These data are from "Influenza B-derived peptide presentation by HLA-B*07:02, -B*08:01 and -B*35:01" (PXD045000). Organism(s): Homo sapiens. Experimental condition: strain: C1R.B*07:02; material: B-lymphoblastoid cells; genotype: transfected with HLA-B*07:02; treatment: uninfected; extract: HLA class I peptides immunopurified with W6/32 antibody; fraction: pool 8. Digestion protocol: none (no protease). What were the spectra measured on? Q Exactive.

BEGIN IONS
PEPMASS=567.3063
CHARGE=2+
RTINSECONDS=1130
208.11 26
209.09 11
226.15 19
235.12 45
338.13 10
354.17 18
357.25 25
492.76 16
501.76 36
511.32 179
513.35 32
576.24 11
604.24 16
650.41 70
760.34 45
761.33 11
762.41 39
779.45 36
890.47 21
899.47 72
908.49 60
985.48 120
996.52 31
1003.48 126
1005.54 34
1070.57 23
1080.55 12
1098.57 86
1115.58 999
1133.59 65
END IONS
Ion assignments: 985.48 b8-NH3+ | 650.41 y5+ | 908.49 y7+ | 760.34 b6-NH3+ | 501.76 b8++ | 779.45 y6+ | 1005.54 y8+ | 513.35 y4+ | 208.11 b2-H2O+ | 357.25 y3+ | 604.24 b5-NH3+ | 492.76 b8-H2O++ | 209.09 b2-NH3+ | 338.13 b3-NH3+
ID: QPEEHRPKI, probability 0.99
Modified residues: none | Chemical formula: C49H80N16O15 | Calculated monoisotopic mass: 1132.5989 Da | Mass error: -0.8 ppm | Share of listed intensity explained: 23% | Bonds covered: 7 of 8 | Measured neutral mass: 1132.598 Da | Order not shown by the fragments: P7-K8